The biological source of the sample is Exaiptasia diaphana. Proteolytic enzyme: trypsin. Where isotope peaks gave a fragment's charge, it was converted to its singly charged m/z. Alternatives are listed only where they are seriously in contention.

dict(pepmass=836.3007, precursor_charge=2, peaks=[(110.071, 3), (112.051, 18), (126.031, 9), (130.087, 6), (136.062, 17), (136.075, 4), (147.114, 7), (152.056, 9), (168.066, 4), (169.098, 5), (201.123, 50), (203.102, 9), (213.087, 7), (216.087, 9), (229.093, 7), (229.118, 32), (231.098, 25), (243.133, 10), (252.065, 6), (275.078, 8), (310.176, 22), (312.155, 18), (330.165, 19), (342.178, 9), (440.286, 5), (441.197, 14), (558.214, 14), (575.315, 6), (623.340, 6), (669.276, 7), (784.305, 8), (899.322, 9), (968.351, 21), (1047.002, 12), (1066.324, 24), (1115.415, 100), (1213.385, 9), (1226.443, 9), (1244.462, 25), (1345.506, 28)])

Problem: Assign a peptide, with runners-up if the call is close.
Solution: DLTEFS(ph)DDEDDYK (99%)

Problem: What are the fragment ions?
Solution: 130.087 = y1-NH3, 136.075 = imm(Y), 147.114 = y1, 201.123 = a2, 203.102 = internal TE-CO, 213.087 = internal TE-H2O, 229.118 = b2, 231.098 = internal TE, 310.176 = y2, 312.155 = b3-H2O, 330.165 = b3, 441.197 = b4-H2O, 558.214 = y9-H3PO4 2+, 669.276 = y5, 784.305 = y6, 899.322 = y7, 968.351 = y8-H3PO4, 1066.324 = y8, 1115.415 = y9-H3PO4, 1213.385 = y9, 1244.462 = y10-H3PO4, 1345.506 = y11-H3PO4

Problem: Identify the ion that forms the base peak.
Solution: m/z 1115.415 is identified as y9-H3PO4, representing the last 9 residues (FSDDEDDYK), charge 1+ after loss of phosphoric acid.